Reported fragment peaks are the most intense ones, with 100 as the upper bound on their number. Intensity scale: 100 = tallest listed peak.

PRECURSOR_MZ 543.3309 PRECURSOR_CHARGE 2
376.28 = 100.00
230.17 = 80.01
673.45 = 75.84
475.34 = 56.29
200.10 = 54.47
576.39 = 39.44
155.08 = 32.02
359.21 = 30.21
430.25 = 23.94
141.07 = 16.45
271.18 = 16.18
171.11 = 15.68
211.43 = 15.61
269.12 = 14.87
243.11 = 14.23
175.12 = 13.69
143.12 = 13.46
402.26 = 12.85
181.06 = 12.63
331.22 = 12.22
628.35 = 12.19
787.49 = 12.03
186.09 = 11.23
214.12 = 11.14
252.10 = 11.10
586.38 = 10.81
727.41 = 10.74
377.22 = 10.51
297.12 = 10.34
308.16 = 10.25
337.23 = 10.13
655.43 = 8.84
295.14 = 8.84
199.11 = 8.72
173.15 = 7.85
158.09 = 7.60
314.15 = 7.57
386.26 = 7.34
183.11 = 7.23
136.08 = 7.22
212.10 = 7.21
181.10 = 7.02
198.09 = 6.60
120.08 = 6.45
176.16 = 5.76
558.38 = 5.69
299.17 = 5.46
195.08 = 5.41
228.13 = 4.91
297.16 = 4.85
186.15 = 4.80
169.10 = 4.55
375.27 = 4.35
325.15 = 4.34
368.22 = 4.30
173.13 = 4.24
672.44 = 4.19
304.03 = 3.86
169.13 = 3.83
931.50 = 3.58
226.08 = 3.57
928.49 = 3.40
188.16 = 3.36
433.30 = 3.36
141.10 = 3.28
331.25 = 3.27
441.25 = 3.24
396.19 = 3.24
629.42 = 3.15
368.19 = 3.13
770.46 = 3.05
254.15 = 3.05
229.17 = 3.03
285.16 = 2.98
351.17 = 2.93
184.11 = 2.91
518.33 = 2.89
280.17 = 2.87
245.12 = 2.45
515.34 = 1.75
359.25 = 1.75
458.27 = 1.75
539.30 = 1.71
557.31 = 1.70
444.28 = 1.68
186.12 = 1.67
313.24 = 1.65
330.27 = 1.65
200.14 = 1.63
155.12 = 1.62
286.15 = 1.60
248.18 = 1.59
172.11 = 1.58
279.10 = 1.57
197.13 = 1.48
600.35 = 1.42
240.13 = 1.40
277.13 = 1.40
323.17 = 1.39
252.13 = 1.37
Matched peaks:
| m/z | ion |
|---|---|
| 376.28 | y1 |
| 230.17 | tag ion |
| 673.45 | y4 |
| 475.34 | y2 |
| 200.10 | b3 |
| 576.39 | y3 |
| 271.18 | a4 |
| 787.49 | y5 |
| 337.23 | y4++ |
| 655.43 | y4-H2O |
| 558.38 | y3-H2O |
| 299.17 | b4 |
| 228.13 | internal GAV |
| 396.19 | b5-NH3 |
| 770.46 | y5-NH3 |
| 285.16 | internal AVN |
| 359.25 | y1-NH3 |
| 172.11 | a3 |
Putative IDs:
1. AGAVNPTVK[TMT6plex] (0.99)
Mods: a TMT 6/10/11-plex tag on K9 | Calculated mass: 1084.6443 Da | Precursor mass error: +2.7 ppm | Intensity explained: 47% | Bonds covered: 6 of 8 | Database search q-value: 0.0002 | Protein match: Dipeptidyl peptidase 4 (Dpp4, P28843) | Protein's organism: Mus musculus | Precursor neutral mass: 1084.647 Da

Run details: Taxon: Mus musculus. Experimental condition: material: liver. Proteolysis was carried out with trypsin. Instrument for these spectra: Q Exactive HF.